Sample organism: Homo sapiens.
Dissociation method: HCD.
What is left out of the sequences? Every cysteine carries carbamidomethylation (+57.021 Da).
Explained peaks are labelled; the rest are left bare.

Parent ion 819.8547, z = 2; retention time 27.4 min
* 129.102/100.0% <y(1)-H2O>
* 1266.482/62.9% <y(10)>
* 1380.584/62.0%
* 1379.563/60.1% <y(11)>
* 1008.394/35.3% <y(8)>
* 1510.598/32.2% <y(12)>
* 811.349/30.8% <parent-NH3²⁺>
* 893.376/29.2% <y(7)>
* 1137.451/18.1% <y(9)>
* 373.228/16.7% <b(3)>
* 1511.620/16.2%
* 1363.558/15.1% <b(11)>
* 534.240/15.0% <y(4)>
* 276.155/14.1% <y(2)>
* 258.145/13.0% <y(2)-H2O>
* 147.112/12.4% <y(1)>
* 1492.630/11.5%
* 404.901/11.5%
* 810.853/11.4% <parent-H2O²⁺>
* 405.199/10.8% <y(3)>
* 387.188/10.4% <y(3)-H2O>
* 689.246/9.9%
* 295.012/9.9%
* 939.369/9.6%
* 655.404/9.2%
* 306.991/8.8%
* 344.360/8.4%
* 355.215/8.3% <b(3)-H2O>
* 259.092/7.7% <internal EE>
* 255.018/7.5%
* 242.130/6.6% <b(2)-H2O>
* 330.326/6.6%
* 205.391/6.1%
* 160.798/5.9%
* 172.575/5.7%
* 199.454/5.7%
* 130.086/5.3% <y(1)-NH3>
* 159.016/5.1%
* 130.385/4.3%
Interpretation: KMIEEDTEEEEEK [almost certain, 99%]
Modifications: none; Chemical formula: C66H107N15O31S; Error: -1.8 ppm; Organism: Homo sapiens; Observed mass: 1637.695 Da